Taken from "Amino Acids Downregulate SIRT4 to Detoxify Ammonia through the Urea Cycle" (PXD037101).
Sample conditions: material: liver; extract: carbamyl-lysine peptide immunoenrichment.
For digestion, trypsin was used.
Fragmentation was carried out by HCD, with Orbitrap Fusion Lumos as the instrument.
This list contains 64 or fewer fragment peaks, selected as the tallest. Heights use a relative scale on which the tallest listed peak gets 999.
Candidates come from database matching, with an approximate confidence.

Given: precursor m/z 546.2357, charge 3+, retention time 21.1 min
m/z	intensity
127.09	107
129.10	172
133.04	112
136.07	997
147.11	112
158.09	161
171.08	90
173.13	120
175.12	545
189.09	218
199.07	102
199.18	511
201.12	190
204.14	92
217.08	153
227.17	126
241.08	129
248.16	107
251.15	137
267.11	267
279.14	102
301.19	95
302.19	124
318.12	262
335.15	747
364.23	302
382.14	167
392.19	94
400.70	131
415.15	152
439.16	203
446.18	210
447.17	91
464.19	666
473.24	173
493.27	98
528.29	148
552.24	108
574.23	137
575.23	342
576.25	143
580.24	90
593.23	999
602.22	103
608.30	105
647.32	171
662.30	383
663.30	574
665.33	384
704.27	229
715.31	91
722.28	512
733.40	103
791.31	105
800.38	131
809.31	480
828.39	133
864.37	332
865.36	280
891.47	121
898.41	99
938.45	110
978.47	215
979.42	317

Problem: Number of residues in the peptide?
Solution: The peptide is 13 residues long.

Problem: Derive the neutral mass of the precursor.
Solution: (m/z − 1.00728) × 3 = 1635.685 Da.

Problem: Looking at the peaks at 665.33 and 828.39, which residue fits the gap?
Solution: The two peaks differ by 163.06; this matches tyrosine (Y), residue mass 163.06.

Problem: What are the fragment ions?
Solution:
175.12 y(1)+ +R
335.15 y(2)+ +C(+57.02)
464.19 y(3)+ +E
593.23 y(4)+ +E
722.28 y(5)+ +E
809.31 y(6)+ +S
227.17 b(2)+ +II
364.23 b(3)+ +H
493.27 b(4)+ +E
608.30 b(5)+ +D
665.33 b(6)+ +G
828.39 b(7)+ +Y
158.09 y(1)-NH3+
318.12 y(2)-NH3+
446.18 y(3)-H2O+
447.17 y(3)-NH3+
575.23 y(4)-H2O+
704.27 y(5)-H2O+
791.31 y(6)-H2O+
647.32 b(6)-H2O+
199.18 a(2)+
189.09 SE-CO internal
199.07 SE-H2O internal
217.08 SE internal
251.15 IH internal
267.11 HE internal
382.14 HED internal
439.16 HEDG internal
133.04 imm. C(cam)
136.07 imm. Y

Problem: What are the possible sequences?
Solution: IIHEDGYSEEEC(+57.02)R, 99%

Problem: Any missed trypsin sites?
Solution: No.

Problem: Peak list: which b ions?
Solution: b2, b3, b4, b5, b6 and b7.

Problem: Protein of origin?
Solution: Guanine nucleotide-binding protein G(i) subunit alpha-2 (Gnai2, P08752), residues 55 to 67.

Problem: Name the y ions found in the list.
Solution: y1, y2, y3, y4, y5 and y6.